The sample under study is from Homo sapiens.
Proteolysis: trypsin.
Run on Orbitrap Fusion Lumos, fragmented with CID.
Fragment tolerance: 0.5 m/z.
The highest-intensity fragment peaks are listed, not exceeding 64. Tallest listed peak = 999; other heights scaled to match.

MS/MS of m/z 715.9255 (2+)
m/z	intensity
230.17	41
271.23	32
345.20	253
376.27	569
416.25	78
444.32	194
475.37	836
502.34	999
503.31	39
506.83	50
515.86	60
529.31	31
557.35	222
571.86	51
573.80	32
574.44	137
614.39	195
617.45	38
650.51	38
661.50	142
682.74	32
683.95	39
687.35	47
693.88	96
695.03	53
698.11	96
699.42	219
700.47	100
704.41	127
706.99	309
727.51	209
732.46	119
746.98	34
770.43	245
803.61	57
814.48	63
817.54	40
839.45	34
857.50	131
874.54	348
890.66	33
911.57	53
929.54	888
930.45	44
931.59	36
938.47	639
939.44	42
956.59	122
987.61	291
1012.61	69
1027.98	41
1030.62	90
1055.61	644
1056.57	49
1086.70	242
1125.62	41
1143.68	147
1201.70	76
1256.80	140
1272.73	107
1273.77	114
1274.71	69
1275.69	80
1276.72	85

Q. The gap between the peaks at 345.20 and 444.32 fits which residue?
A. The gap equals 99.12 and corresponds to valine (V), which has a residue mass of 99.07.

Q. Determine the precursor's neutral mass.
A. Applying (m/z − 1.00728) × 2 yields 1429.836 Da.

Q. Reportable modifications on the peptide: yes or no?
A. Yes, the peptide carries a TMT 6/10/11-plex tag on the N-terminus.

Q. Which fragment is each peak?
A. 502.34 [y4]; 617.45 [y5 +D]; 704.41 [y6 +S]; 817.54 [y7 +I]; 874.54 [y8 +G]; 987.61 [y9 +L]; 1086.70 [y10 +V]; 345.20 [b1 +[TMT6plex]-D]; 444.32 [b2 +V]; 557.35 [b3 +L]; 614.39 [b4 +G]; 727.51 [b5 +I]; 814.48 [b6 +S]; 929.54 [b7 +D]; 1030.62 [b8 +T]; 1143.68 [b9 +L]; 1256.80 [b10 +I]; 271.23 [y2-NH3]; 687.35 [y6-NH3]; 857.50 [y8-NH3]; 911.57 [b7-H2O]; 1012.61 [b8-H2O]; 1125.62 [b9-H2O]; 416.25 [a2]; 529.31 [a3]; 706.99 [parent-H2O++]; 503.31 [y4 isotope]; 930.45 [b7 isotope]

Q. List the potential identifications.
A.
  [TMT6plex]-DVLGISDTLIR [99%]

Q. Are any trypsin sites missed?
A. None were missed.

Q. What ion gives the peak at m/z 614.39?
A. The ion observed at m/z 614.39 is b4. It represents the first 4 residues (DVLG), charge 1+.

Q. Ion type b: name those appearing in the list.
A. b1, b2, b3, b4, b5, b6, b7, b8, b9 and b10.